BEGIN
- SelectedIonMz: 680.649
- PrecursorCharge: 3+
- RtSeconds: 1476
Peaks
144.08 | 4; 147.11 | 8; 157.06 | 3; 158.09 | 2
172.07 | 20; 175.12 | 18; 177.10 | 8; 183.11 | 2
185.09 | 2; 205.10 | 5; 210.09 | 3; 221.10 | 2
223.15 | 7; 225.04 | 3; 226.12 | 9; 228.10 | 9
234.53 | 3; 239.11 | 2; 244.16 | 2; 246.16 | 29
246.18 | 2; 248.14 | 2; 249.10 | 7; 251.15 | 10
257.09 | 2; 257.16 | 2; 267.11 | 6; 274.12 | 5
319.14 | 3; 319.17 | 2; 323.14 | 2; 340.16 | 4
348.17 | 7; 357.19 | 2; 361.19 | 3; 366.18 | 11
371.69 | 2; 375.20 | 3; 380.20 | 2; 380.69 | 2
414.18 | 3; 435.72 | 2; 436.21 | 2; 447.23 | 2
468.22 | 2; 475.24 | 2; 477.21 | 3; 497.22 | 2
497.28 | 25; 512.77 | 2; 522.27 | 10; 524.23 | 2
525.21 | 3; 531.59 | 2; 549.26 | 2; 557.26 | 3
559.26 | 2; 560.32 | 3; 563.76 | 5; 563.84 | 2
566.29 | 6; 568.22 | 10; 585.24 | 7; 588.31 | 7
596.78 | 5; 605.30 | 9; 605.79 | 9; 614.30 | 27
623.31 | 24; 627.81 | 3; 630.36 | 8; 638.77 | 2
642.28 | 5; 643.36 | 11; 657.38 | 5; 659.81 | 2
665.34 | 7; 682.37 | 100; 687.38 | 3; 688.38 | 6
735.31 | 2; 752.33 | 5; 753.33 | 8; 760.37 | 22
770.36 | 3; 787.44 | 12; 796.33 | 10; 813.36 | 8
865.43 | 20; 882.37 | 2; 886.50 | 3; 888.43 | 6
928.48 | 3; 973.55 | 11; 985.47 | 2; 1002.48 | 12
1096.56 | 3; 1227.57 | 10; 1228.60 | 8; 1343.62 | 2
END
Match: (carb)-QFEHLDPQNQHTFEAR [very high]
Monoisotopic mass: 2038.9246 Da; Protein's organism: Homo sapiens; Observed mass: 2038.925 Da; Residues the ladder does not order: E3-H4, L5-D6, P7-Q8
Fragment matches:
a1	144.08
y1-NH3	158.09
b1	172.07
y1	175.12
y2	246.16
b2	319.14
PQN internal	340.16
y3-H2O	357.19
HLD internal	366.18
y6-H2O 2+	371.69
y3	375.20
EHL internal	380.20
y6 2+	380.69
FEH internal	414.18
y7-H2O 2+	435.72
y7-NH3 2+	436.21
PQNQ internal	468.22
y4	522.27
y9-NH3 2+	557.26
b4-NH3	568.22
b4	585.24
y5-H2O	605.30
y10-NH3 2+	605.79
y10 2+	614.30
y5	623.31
y6	760.37
b6-NH3	796.33
b6	813.36
y7	888.43
y8	1002.48

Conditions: Taxon: Homo sapiens. The sample: material: lung tissue; clinical group: adjacent non-tumor lung; method: label-free LC-MS/MS, Q Exactive, basic reversed-phase fractionation; fraction: bRPLC fraction 09. Enzymatic digestion was performed using trypsin. Method used for fragmentation: HCD.